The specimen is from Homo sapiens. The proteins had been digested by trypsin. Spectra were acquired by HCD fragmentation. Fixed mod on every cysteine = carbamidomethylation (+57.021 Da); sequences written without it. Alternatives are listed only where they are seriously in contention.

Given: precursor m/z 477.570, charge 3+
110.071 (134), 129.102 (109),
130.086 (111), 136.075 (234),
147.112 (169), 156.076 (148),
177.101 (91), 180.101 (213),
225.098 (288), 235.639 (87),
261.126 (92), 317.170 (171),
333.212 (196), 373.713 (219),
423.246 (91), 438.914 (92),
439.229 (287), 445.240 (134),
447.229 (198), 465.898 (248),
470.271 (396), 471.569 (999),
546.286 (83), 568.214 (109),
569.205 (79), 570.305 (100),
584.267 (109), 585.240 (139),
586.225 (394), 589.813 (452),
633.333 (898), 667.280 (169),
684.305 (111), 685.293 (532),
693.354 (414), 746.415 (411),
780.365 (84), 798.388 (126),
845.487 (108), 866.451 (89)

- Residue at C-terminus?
  K = lysine.

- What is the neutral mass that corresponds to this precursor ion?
  Neutral mass = 3 × (m/z − 1.00728) = 1429.688 Da.

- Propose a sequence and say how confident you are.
  N[Deamidated]HGFEVLYHSVK
How sure: very strong

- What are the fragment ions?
    471.569 p-H2O³⁺
  633.333 y5
  685.293 b6
  589.813 y10²⁺
  746.415 y6
  470.271 y4
  586.225 b5
  225.098 a2
  439.229 y11³⁺
  136.075 imm Y
  373.713 y6²⁺
  333.212 y3
  317.170 y5²⁺
  147.112 y1
  667.280 b6-H2O
  110.071 imm H
  130.086 y1-NH3
  129.102 y1-H2O
  584.267 b10-H2O²⁺
  568.214 b5-H2O
  845.487 y7
  423.246 y7²⁺
  235.639 y4²⁺
  780.365 b7-H2O